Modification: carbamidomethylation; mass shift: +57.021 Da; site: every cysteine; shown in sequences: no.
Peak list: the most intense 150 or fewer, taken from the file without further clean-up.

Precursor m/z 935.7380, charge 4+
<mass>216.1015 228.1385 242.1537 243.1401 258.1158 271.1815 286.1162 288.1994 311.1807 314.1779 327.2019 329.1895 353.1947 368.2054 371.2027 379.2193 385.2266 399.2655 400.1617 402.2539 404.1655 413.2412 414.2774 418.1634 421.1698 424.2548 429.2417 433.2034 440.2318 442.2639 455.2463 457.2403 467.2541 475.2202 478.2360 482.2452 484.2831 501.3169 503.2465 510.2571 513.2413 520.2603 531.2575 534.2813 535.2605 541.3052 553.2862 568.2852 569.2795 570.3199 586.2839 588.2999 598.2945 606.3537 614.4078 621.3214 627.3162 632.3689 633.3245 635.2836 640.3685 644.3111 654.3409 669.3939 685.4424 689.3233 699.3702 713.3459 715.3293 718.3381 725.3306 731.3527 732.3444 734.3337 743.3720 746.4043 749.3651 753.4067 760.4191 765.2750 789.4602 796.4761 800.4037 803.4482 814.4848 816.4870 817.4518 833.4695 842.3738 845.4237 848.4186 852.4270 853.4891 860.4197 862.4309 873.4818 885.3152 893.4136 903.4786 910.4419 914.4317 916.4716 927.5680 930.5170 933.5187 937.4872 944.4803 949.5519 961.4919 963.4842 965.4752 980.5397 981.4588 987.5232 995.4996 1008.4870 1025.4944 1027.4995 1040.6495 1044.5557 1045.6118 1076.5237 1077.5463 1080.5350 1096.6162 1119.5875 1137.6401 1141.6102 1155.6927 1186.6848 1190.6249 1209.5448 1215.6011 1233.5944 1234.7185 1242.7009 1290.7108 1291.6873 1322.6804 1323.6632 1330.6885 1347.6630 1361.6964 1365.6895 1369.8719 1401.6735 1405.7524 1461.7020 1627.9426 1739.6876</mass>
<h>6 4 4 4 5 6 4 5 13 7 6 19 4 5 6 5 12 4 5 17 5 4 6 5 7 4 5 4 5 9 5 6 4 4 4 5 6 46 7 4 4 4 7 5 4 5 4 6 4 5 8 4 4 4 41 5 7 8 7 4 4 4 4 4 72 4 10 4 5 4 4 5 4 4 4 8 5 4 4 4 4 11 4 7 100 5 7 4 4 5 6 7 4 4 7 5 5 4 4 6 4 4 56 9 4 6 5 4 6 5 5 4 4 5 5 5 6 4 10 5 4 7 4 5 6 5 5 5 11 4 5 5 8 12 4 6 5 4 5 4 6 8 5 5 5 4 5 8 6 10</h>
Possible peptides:
- ISQIQEYVDYNGGPGVQHIALNTSDIIEAIVNLR, 90%
Modified residues: none | Elemental formula: C165H263N45O54 | Calculated monoisotopic mass: 3738.9217 Da | Mass error: +0.3 ppm | Share of listed intensity explained: 45% | Bonds covered: 17 of 33 | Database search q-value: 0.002 | Source protein: 4-hydroxyphenylpyruvate dioxygenase (hpda, A0A671TRB6) | Species: Sparus aurata | Neutral mass: 3738.923 Da | Residues the ladder does not order: I1-Q3, Y10-T23, L33-R34
Assigned peaks:
271.1815 y2-NH3+
288.1994 y2+
327.2019 internal-IVN
329.1895 b3+
385.2266 y3-NH3+
402.2539 y3+
413.2412 internal-EAIV
424.2548 b4-H2O+
442.2639 b4+
457.2403 internal-SQIQ
484.2831 y4-NH3+
501.3169 y4+
570.3199 b5+
614.4078 y5+
685.4424 y6+
699.3702 b6+
796.4761 y7-H2O+
814.4848 y7+
845.4237 b7-NH3+
862.4309 b7+
927.5680 y8+
944.4803 b8-NH3+
961.4919 b8+
1040.6495 y9+
1076.5237 b9+
1137.6401 y10-H2O+
1155.6927 y10+
1242.7009 y11+

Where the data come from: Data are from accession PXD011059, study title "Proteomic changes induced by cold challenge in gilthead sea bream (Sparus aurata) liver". organism=Sparus aurata. Proteins were digested with trypsin. Note that the instrument was Q-Tof Ultima.